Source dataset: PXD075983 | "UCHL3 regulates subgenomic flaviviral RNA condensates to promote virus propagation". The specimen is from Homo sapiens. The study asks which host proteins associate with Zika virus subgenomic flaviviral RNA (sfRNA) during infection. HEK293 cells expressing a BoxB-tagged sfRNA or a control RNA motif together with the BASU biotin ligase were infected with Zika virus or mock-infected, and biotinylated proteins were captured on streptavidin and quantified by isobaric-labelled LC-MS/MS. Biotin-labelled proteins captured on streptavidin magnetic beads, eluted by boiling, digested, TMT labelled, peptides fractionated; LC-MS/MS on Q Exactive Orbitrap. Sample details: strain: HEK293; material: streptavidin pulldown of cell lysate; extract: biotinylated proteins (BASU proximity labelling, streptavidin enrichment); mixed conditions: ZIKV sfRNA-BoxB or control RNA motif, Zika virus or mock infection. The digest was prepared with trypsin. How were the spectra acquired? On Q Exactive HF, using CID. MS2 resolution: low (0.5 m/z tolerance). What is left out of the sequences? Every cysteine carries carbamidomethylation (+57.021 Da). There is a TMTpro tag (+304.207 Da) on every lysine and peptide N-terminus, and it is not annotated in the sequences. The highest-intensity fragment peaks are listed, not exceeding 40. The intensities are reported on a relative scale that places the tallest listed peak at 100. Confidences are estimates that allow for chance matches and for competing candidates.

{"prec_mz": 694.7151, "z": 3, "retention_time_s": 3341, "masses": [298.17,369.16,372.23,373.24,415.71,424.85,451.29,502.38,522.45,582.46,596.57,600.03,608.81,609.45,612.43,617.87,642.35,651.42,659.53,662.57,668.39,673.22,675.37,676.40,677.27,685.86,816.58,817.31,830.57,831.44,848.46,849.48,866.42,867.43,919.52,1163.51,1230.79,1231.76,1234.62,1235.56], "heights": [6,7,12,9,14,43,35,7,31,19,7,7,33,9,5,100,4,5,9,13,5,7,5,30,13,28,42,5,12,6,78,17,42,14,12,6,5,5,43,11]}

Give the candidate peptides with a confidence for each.
1. SGTTSQPEAAPTQAK - 99%

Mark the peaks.
- y1, 451.29
- y2, 522.45
- y5, 848.46
- y5²⁺, 424.85
- y6, 919.52
- y9²⁺, 608.81
- y13²⁺, 817.31
- b4, 651.42
- b6, 866.42
- b9, 1163.51
- b9²⁺, 582.46
- b10, 1234.62
- b10²⁺, 617.87
- b14²⁺, 816.58
- y5-H2O, 830.57
- y9-H2O²⁺, 600.03
- y5+i, 849.48
- b6+i, 867.43
- b10+i, 1235.56

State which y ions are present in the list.
y1, y2, y5, y6, y9 and y13.

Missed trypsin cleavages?
Zero.

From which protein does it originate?
Paladin (PALD1, Q9ULE6), residues 334 to 348.